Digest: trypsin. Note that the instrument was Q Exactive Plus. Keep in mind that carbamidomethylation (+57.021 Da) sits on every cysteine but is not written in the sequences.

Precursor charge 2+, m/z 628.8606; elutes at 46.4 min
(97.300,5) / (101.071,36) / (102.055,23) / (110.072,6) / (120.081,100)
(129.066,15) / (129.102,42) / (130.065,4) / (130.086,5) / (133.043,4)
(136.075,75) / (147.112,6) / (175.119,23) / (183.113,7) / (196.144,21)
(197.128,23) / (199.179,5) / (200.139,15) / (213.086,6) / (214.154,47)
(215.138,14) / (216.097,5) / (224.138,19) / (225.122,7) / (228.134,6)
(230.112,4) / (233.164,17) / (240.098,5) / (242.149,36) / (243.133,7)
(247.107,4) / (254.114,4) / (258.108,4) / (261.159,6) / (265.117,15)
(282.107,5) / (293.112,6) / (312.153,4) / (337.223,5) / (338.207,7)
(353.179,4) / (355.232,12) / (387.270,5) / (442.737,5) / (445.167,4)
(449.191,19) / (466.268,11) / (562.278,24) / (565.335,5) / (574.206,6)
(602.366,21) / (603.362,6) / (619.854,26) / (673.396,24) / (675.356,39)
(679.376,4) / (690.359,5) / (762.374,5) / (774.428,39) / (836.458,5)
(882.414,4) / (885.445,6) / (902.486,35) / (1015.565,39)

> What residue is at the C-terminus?
R (arginine).

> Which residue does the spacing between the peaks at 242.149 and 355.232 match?
gap=113.083; residue=leucine or isoleucine (L/I); residue mass=113.084

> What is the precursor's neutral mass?
Applying (m/z − 1.00728) × 2 yields 1255.707 Da.

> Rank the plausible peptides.
* QILQVLLCNR (prob. 0.99)

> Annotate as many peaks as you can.
214.154 -> a2, 1015.565 -> y8, 774.428 -> y6, 675.356 -> y5, 101.071 -> a1, 242.149 -> b2, 902.486 -> y7, 619.854 -> prec-H2O 2+, 562.278 -> y4, 175.119 -> y1, 224.138 -> b2-H2O, 449.191 -> y3, 200.139 -> QV-CO internal, 355.232 -> b3, 466.268 -> b4-NH3, 338.207 -> b3-NH3, 225.122 -> b2-NH3, 228.134 -> QV internal, 337.223 -> b3-H2O, 565.335 -> b5-NH3, 133.043 -> imm C(cam)

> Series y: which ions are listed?
y1, y3, y4, y5, y6, y7 and y8.

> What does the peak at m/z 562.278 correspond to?
m/z 562.278 is labelled y4, which refers to the last 4 residues (LCNR), charge 1+.